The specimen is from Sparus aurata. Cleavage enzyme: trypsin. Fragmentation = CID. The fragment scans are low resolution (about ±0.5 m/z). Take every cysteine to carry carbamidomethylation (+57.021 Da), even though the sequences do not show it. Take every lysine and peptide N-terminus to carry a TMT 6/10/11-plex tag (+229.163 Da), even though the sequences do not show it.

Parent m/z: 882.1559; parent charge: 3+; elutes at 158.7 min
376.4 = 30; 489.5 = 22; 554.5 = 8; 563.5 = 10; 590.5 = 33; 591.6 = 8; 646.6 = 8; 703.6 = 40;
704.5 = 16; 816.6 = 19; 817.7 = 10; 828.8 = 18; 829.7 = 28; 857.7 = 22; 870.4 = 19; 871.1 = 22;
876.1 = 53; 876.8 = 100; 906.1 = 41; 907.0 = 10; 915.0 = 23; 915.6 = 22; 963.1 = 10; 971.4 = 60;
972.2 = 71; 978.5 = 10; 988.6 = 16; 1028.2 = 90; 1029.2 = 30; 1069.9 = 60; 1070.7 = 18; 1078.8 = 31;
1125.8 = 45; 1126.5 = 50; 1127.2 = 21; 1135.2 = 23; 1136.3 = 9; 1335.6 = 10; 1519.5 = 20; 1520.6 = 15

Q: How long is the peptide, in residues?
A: 19 amino acid residues.

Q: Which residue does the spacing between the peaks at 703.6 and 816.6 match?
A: The two peaks differ by 113.0; this matches leucine or isoleucine (L/I), residue mass 113.1.

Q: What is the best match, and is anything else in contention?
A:
- YNNDLELEDAIHTAILTLK | confident

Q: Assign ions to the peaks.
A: b16^2+ (1028.2) | y17^2+ (1069.9) | b15^2+ (971.4) | prec-H2O^3+ (876.1) | y8 (1125.8) | b14-H2O^2+ (906.1) | y4 (703.6) | y3 (590.5) | b17^2+ (1078.8) | y1 (376.4) | b14^2+ (915.0) | b18^2+ (1135.2) | y2 (489.5) | y5 (816.6) | b12^2+ (828.8) | y4 isotope (704.5) | b6 (978.5) | b9 (1335.6) | y8^2+ (563.5) | y5 isotope (817.7) | y3 isotope (591.6) | y10-H2O^2+ (646.6) | y8-H2O^2+ (554.5)

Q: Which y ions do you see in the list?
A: y1, y2, y3, y4, y5, y8 and y17.

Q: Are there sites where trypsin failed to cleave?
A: Missed cleavages: none.

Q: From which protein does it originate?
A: Proteasome subunit alpha type-2 (PSMA2, A0A671W6H0), residues 179 to 197.